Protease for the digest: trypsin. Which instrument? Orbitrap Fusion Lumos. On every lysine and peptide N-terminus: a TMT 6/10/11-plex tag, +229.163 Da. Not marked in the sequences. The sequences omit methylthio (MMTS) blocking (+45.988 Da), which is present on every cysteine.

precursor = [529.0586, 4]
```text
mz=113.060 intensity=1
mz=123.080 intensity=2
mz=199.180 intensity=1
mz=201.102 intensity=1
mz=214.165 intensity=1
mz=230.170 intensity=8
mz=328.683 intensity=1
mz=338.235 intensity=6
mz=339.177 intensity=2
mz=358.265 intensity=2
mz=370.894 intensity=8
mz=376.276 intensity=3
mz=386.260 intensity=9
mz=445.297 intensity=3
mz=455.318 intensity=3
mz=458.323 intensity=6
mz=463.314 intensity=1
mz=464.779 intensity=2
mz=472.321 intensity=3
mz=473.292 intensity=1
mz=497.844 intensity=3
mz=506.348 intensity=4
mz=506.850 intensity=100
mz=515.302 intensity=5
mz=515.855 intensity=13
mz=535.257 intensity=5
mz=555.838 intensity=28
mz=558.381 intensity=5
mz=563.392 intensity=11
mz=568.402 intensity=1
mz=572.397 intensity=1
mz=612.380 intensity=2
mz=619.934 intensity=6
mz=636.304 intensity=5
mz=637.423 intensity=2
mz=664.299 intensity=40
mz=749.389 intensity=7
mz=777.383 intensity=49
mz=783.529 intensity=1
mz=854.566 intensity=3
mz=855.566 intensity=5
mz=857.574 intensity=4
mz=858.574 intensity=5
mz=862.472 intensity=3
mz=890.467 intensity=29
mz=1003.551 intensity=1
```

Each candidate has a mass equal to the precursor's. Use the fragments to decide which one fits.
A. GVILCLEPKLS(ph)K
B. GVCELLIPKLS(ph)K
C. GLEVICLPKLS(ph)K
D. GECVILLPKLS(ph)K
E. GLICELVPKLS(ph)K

It is B, GVCELLIPKLS(ph)K.

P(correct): 99%
Labelled peaks:
y1 376.276
y3^2 328.683
y5^2 555.838
y5^3 370.894
y6^2 612.380
b2 386.260
b3 535.257
b4 664.299
b5 777.383
b6 890.467
b7 1003.551
y2-98 445.297
y3-98 558.381
y4-98^2 458.323
y5-98^2 506.850
y6-98^2 563.392
y7-98^2 619.934
a2 358.265
a4 636.304
a5 749.389
a6 862.472
int PK 455.318
int IPK 568.402
whole tag 230.170